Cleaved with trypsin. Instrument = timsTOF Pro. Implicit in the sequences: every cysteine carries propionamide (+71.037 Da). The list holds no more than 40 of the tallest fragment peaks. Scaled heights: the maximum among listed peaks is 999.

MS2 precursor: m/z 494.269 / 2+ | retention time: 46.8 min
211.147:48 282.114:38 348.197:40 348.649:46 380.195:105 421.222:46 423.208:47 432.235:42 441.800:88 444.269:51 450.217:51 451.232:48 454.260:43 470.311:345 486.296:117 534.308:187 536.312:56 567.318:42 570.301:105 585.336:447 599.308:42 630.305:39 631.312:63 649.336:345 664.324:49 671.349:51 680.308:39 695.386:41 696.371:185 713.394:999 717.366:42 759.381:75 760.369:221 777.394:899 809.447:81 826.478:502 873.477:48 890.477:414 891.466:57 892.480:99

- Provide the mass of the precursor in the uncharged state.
  986.523 Da, the result of (m/z minus 1.00728) times 2.

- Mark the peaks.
  421.22: y3 +M[Oxidation]VR | 534.31: y4 +L | 649.34: y5 +D | 777.39: y6 +Q | 890.48: y7 +L | 211.15: b2 +PL | 567.32: b5 +QDL | 470.31: y4-64 | 585.34: y5-64 | 713.39: y6-64 | 759.38: y6-18 | 760.37: y6-17 | 380.20: y6-18^2 | 826.48: y7-64

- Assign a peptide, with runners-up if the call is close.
    PLQDLM[Oxidation]VR (0.99)

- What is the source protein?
  Aspartyl aminopeptidase (DNPEP, Q9ULA0), residues 411 to 418.

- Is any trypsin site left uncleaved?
  There are none.

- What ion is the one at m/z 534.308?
  The peak at m/z 534.308 comes from y4, that is, the last 4 residues (LMVR), charge 1+.